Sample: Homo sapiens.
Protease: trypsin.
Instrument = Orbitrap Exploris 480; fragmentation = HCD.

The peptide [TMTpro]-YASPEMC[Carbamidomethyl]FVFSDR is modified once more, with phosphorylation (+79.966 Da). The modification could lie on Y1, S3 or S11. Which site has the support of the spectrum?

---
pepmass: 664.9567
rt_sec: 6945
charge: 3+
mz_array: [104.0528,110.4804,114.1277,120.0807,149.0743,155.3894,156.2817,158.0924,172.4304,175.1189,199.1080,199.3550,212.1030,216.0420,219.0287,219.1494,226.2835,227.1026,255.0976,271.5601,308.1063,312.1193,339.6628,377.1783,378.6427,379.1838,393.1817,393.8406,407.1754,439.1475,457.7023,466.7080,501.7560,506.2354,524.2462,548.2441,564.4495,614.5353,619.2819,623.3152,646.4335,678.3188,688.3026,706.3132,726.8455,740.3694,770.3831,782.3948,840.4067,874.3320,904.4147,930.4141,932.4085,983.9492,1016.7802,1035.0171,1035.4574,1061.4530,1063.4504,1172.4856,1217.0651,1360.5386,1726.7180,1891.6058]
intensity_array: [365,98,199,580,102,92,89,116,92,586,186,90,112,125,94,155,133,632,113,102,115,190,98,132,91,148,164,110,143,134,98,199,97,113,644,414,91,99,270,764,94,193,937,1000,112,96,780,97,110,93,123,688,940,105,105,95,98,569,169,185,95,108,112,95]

With the modification at Y1, the peptide reads [TMTpro]-Y[Phospho]ASPEMC[Carbamidomethyl]FVFSDR. Localization to Y1 is in line with b1 at 548.2441 and b2 at 619.2819; localization to S3 is not. Agreement with b3 at 706.3132, y6 at 770.3831 and b5 at 932.4085 is found for Y1 but not for S11.

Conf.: 0.99
Peak assignments: {"immonium M": 104.05, "immonium F": 120.08, "y1-NH3": 158.09, "y1": 175.12, "int. PE-CO": 199.11, "immonium Y(ph)": 216.04, "int. PE": 227.10, "int. C[Carbamidomethyl]F": 308.11, "y3": 377.18, "int. C[Carbamidomethyl]FV": 407.18, "int. MC[Carbamidomethyl]F": 439.15, "y4-H2O": 506.24, "y4": 524.25, "b1": 548.24, "b2": 619.28, "y5": 623.32, "a3": 678.32, "b3-H2O": 688.30, "b3": 706.31, "y6": 770.38, "a5": 904.41, "y7": 930.41, "b5": 932.41, "a6": 1035.46, "y8": 1061.45, "b6": 1063.45, "y9-H2O": 1172.49}